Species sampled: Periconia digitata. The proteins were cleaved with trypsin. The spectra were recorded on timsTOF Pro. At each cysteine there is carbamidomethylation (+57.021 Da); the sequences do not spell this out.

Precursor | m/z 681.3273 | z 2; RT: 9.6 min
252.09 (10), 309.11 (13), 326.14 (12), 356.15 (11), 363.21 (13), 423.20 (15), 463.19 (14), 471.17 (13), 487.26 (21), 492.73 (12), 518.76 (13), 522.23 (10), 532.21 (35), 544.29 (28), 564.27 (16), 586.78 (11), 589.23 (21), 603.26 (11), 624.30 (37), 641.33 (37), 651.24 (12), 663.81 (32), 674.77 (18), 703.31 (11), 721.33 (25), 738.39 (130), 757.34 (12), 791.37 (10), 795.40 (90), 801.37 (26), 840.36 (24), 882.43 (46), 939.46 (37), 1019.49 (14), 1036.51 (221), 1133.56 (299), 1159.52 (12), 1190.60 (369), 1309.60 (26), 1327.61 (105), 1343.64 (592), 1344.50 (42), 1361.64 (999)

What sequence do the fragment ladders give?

Precursor neutral mass is 1360.640 Da (m/z 681.3273, charge state 2+).

y ladder (C-terminus first), start = water + proton (19.018):
y? 487.26: +468.24 = an open gap
y? 544.29: +57.03 = G
y? 641.33: +97.04 = P
y? 738.39: +97.06 = P
y? 795.40: +57.01 = G
y? 882.43: +87.03 = S
y? 939.46: +57.03 = G
y? 1036.51: +97.05 = P
y? 1133.56: +97.05 = P
y? 1190.60: +57.04 = G
MH+ exceeds the last y ion by 171.05, corresponding to tentatively G + N, order unknown

b-ion series, N-terminus onward, starting at 1.007 (a proton):
b? 326.14: +325.13 = an open gap
b? 423.20: +97.06 = P
b? 721.33: +298.13 = an open gap

That gives {171.05}GPPGSGPPG{468.24}; these steps do not settle the rest.

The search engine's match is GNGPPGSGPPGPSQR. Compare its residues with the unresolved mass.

171.05 = GN (calculated 171.064)
468.24 = PSQR (calculated 468.244)
Peptide mass: 1360.648 Da (calculated).

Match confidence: 99%
Ions assigned: 487.26 (y4), 544.29 (y5), 641.33 (y6), 738.39 (y7), 795.40 (y8), 882.43 (y9), 939.46 (y10), 1036.51 (y11), 518.76 (y11++), 1133.56 (y12), 1190.60 (y13), 326.14 (b4), 423.20 (b5), 721.33 (b9), 624.30 (y6-NH3), 1019.49 (y11-NH3), 586.78 (y13-H2O++), 309.11 (b4-NH3), 463.19 (b6-NH3), 703.31 (b9-H2O), 801.37 (b10-NH3), 1361.64 (precursor)